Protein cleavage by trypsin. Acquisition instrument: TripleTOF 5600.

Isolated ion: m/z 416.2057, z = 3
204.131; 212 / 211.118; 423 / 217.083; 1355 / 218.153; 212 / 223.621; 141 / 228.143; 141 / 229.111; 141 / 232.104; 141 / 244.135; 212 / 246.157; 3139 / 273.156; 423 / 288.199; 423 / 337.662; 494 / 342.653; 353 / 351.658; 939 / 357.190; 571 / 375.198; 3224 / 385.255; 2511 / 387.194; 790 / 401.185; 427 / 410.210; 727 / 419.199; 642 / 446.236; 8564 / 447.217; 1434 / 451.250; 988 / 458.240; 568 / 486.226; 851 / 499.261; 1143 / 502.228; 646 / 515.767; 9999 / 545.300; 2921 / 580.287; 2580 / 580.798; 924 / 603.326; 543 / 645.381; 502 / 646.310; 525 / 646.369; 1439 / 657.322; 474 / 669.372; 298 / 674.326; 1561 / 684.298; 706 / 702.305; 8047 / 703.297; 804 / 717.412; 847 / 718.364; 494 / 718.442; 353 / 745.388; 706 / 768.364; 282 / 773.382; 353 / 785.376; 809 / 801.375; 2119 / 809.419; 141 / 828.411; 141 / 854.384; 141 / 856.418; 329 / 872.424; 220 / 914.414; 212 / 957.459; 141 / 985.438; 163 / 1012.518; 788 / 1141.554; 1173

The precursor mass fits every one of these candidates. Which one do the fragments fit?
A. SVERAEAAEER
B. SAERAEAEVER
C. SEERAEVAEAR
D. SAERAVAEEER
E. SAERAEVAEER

C. Number of matched b and y ions: 1 for A, 1 for B, 17 for C, 1 for D and 1 for E.

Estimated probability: 99%
Marked peaks: [(515.767, "y9^2"), (446.236, "y4"), (702.305, "b6"), (375.198, "y3"), (246.157, "y2"), (545.300, "y5"), (580.287, "y10^2"), (801.375, "b7"), (217.083, "b2"), (1141.554, "y10-H2O"), (451.250, "y8^2"), (351.658, "b6^2"), (387.194, "y10^3"), (1012.518, "y9-H2O"), (410.210, "p-H2O^3"), (684.298, "b6-H2O"), (745.388, "y7"), (502.228, "b4"), (357.190, "y3-H2O"), (657.322, "y6-NH3"), (401.185, "b7^2"), (273.156, "y5^2"), (342.653, "b6-H2O^2"), (773.382, "a7"), (872.424, "b8"), (223.621, "y4^2"), (854.384, "b8-H2O")]